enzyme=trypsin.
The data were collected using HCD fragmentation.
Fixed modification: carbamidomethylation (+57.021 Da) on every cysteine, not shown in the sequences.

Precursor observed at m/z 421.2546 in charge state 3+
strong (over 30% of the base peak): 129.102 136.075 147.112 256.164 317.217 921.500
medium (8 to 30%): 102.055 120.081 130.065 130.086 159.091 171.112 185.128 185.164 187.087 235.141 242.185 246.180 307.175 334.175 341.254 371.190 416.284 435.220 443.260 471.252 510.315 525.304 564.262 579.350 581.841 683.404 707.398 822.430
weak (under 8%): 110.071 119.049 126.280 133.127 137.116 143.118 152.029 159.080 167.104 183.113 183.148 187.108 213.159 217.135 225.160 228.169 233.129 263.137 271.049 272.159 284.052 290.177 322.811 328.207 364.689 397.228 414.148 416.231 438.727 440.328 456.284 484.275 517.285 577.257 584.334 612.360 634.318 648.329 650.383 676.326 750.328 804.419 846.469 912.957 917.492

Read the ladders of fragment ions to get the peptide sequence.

From precursor m/z 421.2546 and charge 3+, the neutral mass comes to 1260.742 Da.

Reading the y ions from the C-terminus, with water plus a proton (19.018) as the start:
y1 147.112: +128.094 = K
y2 246.180: +99.068 = V
y3 317.217: +71.037 = A
y4 416.284: +99.067 = V
y5 579.350: +163.066 = Y
y6 650.383: +71.033 = A
y7 707.398: +57.015 = G
y8 822.430: +115.032 = D
y9 921.500: +99.070 = V
What remains between the final y ion and the whole peptide (MH+)? 340.25 = a gap (residues unknown)

b series, N-terminal residue first, counted from a proton (1.007):
b2 213.159: +212.152 = a gap consistent with L/I + V
b3 341.254: +128.095 = K
b4 440.328: +99.074 = V
b6 612.360: +172.032 = a gap consistent with D + G
b7 683.404: +71.044 = A
b8 846.469: +163.065 = Y

Putting the steps together: [gap 212.152]KVDGAYVAVK. This is not a full sequence.

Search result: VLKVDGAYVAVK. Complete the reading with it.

212.152 = VL (calculated 212.152)
Its calculated mass is 1260.744 Da, and the precursor gives 1260.742.

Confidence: almost certain, 99%
Peak identities:
147.112	y1
246.180	y2
317.217	y3
416.284	y4
579.350	y5
290.177	y5^2
650.383	y6
707.398	y7
822.430	y8
921.500	y9
525.304	y10^2
581.841	y11^2
213.159	b2
341.254	b3
440.328	b4
612.360	b6
683.404	b7
846.469	b8
129.102	y1-H2O
130.086	y1-NH3
228.169	y2-H2O
804.419	y8-H2O
185.164	a2
143.118	VA-CO internal
171.112	VA internal
235.141	YV-CO internal
242.185	LK internal
263.137	YV internal
334.175	AYV internal
136.075	Imm-Y